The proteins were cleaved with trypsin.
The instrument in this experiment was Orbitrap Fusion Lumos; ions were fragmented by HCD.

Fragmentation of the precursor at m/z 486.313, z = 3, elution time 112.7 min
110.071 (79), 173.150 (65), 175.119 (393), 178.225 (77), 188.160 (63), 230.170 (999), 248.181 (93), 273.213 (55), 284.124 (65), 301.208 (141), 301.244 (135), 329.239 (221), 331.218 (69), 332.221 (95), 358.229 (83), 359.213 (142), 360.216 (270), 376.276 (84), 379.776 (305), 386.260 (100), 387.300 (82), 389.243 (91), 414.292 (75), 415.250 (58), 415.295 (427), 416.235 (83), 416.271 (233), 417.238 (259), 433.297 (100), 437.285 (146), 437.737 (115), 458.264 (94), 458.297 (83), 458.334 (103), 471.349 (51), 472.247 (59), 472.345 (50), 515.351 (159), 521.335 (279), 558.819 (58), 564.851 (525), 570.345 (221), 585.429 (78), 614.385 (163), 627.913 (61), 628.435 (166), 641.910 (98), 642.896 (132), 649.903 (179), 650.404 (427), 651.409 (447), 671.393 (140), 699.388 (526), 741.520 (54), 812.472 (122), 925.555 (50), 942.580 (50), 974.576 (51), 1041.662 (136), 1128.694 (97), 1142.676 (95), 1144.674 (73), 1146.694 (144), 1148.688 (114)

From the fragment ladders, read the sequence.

The precursor's neutral mass is 1455.917 Da, given m/z 486.313 and charge 3+.

We read the y series from the C-terminus, starting from water plus a proton (19.018):
y1 175.119: +156.101 = R
y 1041.662: +866.543 = a gap (residues unknown)
y 1128.694: +87.032 = S
Between the last y ion and the whole peptide (MH+): 328.23 = V with the terminal +229.16

b series (read from the N-terminus; start 1.007, a proton):
b1 329.239: +328.232 = V with the terminal +229.16
b2 416.271: +87.032 = S
b4 570.345: +154.074 = a gap that fits G + P (order open)
b5 699.388: +129.043 = E
b6 812.472: +113.084 = L/I
b7 925.555: +113.083 = L/I
Interval from the last b ion to the full peptide (MH+ less H2O): 513.36 = a gap that fits K(+229.16) + R (order open)

From b 925.555, y 175.119 and the neutral mass: 357.26 = K(+229.16)

Result: [TMT6plex]-VS<154.074>ELLK[TMT6plex]R, incomplete where a mass is shown. Each L may be isoleucine.

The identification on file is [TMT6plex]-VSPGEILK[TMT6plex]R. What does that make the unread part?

154.074 Da is PG, whose residues add up to 154.074.
Whole peptide: calculated 1455.918 Da, measured 1455.917.

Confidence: 0.99
Annotation: 175.119 = y1 | 230.170 = tag ion | 284.124 = int PGE | 301.244 = a1 | 329.239 = b1 | 379.776 = y4++ | 416.271 = b2 | 515.351 = y2-NH3 | 521.335 = y7++ | 564.851 = y8++ | 570.345 = b4 | 628.435 = y3-NH3 | 641.910 = b8++ | 671.393 = a5 | 699.388 = b5 | 741.520 = y4-NH3 | 812.472 = b6 | 925.555 = b7 | 1041.662 = y7 | 1128.694 = y8